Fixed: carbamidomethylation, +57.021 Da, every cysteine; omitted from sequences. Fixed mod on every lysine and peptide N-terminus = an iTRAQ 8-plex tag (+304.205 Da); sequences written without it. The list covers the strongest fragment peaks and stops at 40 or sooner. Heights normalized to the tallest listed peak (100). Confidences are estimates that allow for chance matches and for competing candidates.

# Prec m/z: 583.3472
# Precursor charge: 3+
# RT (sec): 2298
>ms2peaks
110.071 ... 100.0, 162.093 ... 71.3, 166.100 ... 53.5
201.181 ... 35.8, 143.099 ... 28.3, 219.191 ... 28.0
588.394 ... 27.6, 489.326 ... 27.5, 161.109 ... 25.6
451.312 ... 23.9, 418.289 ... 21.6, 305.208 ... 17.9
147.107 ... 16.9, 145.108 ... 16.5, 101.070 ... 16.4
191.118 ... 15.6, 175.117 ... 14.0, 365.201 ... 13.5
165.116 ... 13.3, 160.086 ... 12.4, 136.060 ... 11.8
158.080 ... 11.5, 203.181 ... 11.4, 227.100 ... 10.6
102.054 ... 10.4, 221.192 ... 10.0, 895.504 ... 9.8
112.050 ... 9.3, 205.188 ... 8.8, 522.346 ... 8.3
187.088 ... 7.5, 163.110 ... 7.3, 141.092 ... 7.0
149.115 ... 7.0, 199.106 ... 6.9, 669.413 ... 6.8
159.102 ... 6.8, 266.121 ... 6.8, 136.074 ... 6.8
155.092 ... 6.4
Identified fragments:
ion	m/z
y1 +K	451.312
y2 +A	522.346
y3 +F	669.413
y5 +PE	895.504
b1 +I	418.289
b2 +A	489.326
b3 +V	588.394
Q immonium	101.070
E immonium	102.054
H immonium	110.071
cleaved tag	305.208
Shortlist:
  IAVHQPEFAK [99%]
Formula: C67[13C]14H130N20[15N]2O20
Theoretical neutral mass: 1747.0242 Da
Explained intensity: 36%
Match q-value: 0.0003
Order not shown by the fragments: H4-Q5, P6-E7

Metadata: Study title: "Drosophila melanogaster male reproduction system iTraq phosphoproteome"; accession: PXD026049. The sample was prepared from Drosophila melanogaster. The sample: material: male reproductive system (testis, accessory gland, ejaculatory duct, ejaculatory bulb); extract: TiO2 phosphopeptide enrichment; mixed conditions: Wolbachia wMel-infected and uninfected males, 3 replicates each. The digesting enzyme was trypsin. The spectra come from Q Exactive HF, and fragmentation was by HCD.